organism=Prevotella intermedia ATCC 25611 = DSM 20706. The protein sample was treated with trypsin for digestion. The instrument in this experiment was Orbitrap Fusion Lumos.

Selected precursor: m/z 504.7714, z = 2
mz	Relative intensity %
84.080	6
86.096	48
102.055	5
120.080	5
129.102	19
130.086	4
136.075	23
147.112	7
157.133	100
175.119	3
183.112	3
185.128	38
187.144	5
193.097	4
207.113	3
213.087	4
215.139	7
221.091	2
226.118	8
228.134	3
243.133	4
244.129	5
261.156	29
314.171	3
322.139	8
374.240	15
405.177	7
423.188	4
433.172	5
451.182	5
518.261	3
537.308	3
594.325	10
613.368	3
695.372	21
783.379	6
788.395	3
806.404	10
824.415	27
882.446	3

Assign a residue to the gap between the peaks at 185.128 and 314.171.
The interval measures 129.043 and matches glutamate (E), residue mass 129.043.

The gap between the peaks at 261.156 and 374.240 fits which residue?
The gap is 113.084, which matches leucine or isoleucine (L/I), residue mass 113.084.

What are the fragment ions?
157.133 (a2+), 86.096 (imm. L/I), 185.128 (b2+), 261.156 (y2+), 824.415 (y7+), 136.075 (imm. Y), 695.372 (y6+), 129.102 (y1-H2O+), 374.240 (y3+), 806.404 (y7-H2O+), 594.325 (y5+), 322.139 (int TGY), 147.112 (y1+), 215.139 (int LE-CO), 84.080 (imm. K-NH3), 451.182 (int ETGY), 102.055 (imm. E), 244.129 (y2-NH3+), 193.097 (int GY-CO), 130.086 (y1-NH3+), 243.133 (int LE), 314.171 (b3+), 537.308 (y4+), 228.134 (int IN), 221.091 (int GY)

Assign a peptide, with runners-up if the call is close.
ALETGYINK (0.99)

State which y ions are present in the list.
y1, y2, y3, y4, y5, y6 and y7.

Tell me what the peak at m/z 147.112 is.
Ion: y1+. m/z: 147.112. Corresponds to the last residue (K), charge 1+.

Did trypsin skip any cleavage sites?
No site was missed.